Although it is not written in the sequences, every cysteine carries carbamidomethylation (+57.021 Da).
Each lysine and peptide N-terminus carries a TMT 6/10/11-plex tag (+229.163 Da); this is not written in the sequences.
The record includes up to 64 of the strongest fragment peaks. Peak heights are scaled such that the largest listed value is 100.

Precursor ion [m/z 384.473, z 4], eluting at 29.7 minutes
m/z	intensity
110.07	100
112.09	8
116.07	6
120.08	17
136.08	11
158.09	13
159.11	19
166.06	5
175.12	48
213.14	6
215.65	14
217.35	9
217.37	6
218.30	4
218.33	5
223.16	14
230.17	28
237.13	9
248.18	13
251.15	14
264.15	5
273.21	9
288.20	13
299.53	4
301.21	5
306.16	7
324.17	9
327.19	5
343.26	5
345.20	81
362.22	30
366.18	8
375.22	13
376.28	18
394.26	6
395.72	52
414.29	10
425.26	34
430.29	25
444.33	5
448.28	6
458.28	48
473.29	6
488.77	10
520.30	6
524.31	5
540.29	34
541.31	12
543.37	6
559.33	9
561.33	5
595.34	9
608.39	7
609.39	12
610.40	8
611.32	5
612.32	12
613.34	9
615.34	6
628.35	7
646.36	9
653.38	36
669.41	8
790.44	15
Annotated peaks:
175.12 y1 +R
288.20 y2 +L
425.26 y3 +H
213.14 y3++
540.29 y4 +D
653.38 y5 +L
327.19 y5++
790.44 y6 +H
395.72 y6++
264.15 y6+++
488.77 y8++ +SV
345.20 b1 +D
458.28 b2 +I
559.33 b3 +T
646.36 b4 +S
158.09 y1-NH3
628.35 b4-H2O
430.29 a2
223.16 int HL-CO
237.13 int VH
251.15 int HL
324.17 int SVH
366.18 int HLD
110.07 imm H
112.09 imm R-NH3
230.17 cleaved tag
Candidates:
#1 DITSVHLDHLR: 90%
Modified residues: only the fixed ones; Calculated mass: 1533.8466 Da; Bond coverage: 10 of 10; Protein: [Pyruvate dehydrogenase [acetyl-transferring]]-phosphatase 2, mitochondrial (Pdp2, O88484); Residues: 201-211; Organism: Rattus norvegicus; Measured neutral mass: 1533.863 Da; Residues the ladder does not order: none

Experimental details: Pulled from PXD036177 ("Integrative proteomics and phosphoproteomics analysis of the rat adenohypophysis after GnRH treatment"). Sampled organism(s): Rattus norvegicus. Sample details: material: adenohypophysis; multiplexed conditions: negative control and GnRH (gonadorelin) treated. Cleaved with trypsin. The instrument was Q Exactive HF, and the fragmentation method was HCD.